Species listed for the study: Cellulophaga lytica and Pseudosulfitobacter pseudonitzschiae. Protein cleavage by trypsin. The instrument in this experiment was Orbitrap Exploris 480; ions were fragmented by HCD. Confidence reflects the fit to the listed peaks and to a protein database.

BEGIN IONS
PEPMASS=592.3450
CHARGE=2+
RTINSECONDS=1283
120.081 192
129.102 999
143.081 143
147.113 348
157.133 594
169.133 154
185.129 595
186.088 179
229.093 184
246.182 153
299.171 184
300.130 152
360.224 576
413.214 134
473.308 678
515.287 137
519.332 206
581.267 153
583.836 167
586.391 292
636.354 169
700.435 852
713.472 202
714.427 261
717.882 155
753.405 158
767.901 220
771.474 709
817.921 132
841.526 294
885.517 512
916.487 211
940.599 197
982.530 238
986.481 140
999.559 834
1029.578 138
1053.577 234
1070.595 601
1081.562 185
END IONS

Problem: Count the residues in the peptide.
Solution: Residues: 11.

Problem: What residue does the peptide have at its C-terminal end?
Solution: Lysine, symbol K.

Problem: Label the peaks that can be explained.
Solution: {"y1 +K": 147.113, "y2 +V": 246.182, "y3 +N": 360.224, "y4 +I": 473.308, "y5 +I": 586.391, "y6 +N": 700.435, "y7 +A": 771.474, "y8 +N": 885.517, "y9 +N": 999.559, "y10 +A": 1070.595, "b2 +IA": 185.129, "b3 +N": 299.171, "b4 +N": 413.214, "y1-18": 129.102, "y9-17": 982.530, "y10-17": 1053.577, "b6-17": 581.267, "a2": 157.133, "parent-17(2+)": 583.836, "int AN": 186.088, "int NN": 229.093, "int ANN": 300.130}

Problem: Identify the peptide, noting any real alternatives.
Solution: IANNANIINVK
ID confidence: 99%

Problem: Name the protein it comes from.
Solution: Uncharacterized protein (Celly_1095, F0RFH6, Cellulophaga lytica), residues 234 to 244.